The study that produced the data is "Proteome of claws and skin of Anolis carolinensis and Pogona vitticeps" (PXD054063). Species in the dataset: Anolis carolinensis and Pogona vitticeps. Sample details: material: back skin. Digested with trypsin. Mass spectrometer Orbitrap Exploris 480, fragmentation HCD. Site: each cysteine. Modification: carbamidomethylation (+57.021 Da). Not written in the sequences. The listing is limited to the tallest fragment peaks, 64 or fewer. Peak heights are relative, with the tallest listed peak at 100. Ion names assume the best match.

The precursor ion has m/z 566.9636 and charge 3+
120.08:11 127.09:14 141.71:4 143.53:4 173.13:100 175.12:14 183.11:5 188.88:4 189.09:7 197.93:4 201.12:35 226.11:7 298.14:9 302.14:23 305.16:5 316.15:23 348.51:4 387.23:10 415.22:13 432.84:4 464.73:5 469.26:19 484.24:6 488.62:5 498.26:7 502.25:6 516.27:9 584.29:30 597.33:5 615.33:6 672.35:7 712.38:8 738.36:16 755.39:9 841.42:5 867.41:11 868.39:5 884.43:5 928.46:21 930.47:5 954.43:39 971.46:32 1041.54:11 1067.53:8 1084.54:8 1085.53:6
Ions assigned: F immonium 120.08, a2+ 173.13, y1+ 175.12, b2-H2O+ 183.11, b2+ 201.12, int ISD-H2O 298.14, int SDV 302.14, y2-NH3+ 305.16, int ISD 316.15, int ISDV 415.22, y3+ 469.26, b5-H2O+ 498.26, b5+ 516.27, y4+ 584.29, b6-H2O+ 597.33, b6+ 615.33, y5-NH3+ 738.36, y5+ 755.39, y6-NH3+ 867.41, y6+ 884.43, y7-NH3+ 954.43, y7+ 971.46, y8-NH3+ 1067.53, y8+ 1084.54
Best match: SLISDVISEK[+43.0058]DFFR
Confidence in the match: 90%
Mods: carbamylation on K10 | Formula: C76H119N19O25 | Calculated mass: 1697.8625 Da | Precursor mass error: +3.8 ppm | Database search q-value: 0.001 | Precursor neutral mass: 1697.869 Da